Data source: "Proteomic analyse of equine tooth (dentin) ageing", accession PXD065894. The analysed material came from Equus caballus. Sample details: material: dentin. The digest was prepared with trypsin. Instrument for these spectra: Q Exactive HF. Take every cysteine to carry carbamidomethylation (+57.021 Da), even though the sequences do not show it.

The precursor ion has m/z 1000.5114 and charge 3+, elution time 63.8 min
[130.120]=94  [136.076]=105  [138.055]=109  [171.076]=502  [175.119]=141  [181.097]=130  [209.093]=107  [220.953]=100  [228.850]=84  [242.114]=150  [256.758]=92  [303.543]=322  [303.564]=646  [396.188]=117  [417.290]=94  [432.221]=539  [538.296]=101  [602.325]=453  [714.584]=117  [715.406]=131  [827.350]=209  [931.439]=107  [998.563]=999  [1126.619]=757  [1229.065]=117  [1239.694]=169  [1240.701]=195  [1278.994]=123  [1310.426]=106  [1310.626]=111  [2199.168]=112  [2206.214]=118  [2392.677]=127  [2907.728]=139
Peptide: GPSGEP[+15.9949]GTAGPP[+15.9949]GTP[+15.9949]GPQGLLGAP[+15.9949]GILGLP[+15.9949]GSR (prob. 30%)
Labelled peaks: 175.119 -> y1; 432.221 -> y4; 602.325 -> y6; 715.406 -> y7; 998.563 -> y10; 1126.619 -> y12; 1239.694 -> y13; 242.114 -> b3; 827.350 -> b10; 171.076 -> int. P[+15.9949]G; 396.188 -> int. P[+15.9949]GPQ; 1240.701 -> y13 isotope